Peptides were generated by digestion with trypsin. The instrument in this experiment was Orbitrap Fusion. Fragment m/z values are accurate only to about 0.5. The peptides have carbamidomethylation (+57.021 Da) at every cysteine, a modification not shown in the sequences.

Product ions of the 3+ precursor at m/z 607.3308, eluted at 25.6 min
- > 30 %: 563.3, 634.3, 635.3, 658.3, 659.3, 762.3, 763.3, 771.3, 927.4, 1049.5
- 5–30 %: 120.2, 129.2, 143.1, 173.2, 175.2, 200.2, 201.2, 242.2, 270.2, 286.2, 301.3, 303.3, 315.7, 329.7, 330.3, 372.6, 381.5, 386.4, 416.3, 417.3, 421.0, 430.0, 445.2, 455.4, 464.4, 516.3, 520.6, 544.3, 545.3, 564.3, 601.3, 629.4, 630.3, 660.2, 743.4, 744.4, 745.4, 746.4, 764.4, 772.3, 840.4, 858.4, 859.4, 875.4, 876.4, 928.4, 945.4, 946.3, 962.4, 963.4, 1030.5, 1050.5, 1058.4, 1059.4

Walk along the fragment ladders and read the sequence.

The precursor appears at m/z 607.3308 with charge 3+; its neutral mass is 1818.971 Da.

y ladder, starting at 19.018 for water plus a proton, read from the C-terminus:
y1 175.2: +156.2 = R
y2 303.3: +128.1 = K/Q
y3 416.3: +113.0 = L/I
y4 563.3: +147.0 = F
y5 634.3: +71.0 = A
y6 762.3: +128.0 = K/Q
y7 875.4: +113.1 = L/I
y8 962.4: +87.0 = S
y9 1049.5: +87.1 = S
From the end of the y ladder to the whole peptide (MH+): 770.5 = residues not identified by this step

b series read N-terminus first; origin at a proton (1.007):
b? 445.2: +444.2 = residues not identified by this step
b? 544.3: +99.1 = V
b? 658.3: +114.0 = tentatively N, or G + G
b? 771.3: +113.0 = L/I
b? 858.4: +87.1 = S
b? 945.4: +87.0 = S
b? 1058.4: +113.0 = L/I

These singly charged ions give only part of the sequence: [gap 444.2]V[gap 114.0]LSSL(K/Q)AFL(K/Q)R. Each L may be isoleucine.

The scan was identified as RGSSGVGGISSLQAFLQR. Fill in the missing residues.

RGSSG accounts for the 444.2 gap (calc. 444.208).
GG accounts for the 114.0 gap (calc. 114.043).
Whole peptide: calculated 1818.970 Da, measured 1818.971.

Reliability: very high
Peak assignments: Imm-F 120.2 | a1 129.2 | y1 175.2 | y2-NH3 286.2 | b7²⁺ or b3 301.3 | y2 303.3 | b8²⁺ 329.7 | b9²⁺ 386.4 | y3 416.3 | y3 13C 417.3 | b10²⁺ 430.0 | b5 445.2 | b11-H2O²⁺ 464.4 | a6 or y9-H2O²⁺ 516.3 | b6 544.3 | y4 563.3 | y4 13C 564.3 | b14²⁺ 629.4 | y5 634.3 | y5 13C 635.3 | b8 658.3 | b8 13C 659.3 | y6-NH3 745.4 | y6-NH3 13C 746.4 | y6 762.3 | y6 13C 763.3 | b9 771.3 | b9 13C 772.3 | b10-H2O 840.4 | b10 858.4 | b10 13C 859.4 | y7 875.4 | y7 13C 876.4 | b11 945.4 | b11 13C 946.3 | y8 962.4 | y8 13C 963.4 | y9 1049.5 | y9 13C 1050.5 | b12 1058.4 | b12 13C 1059.4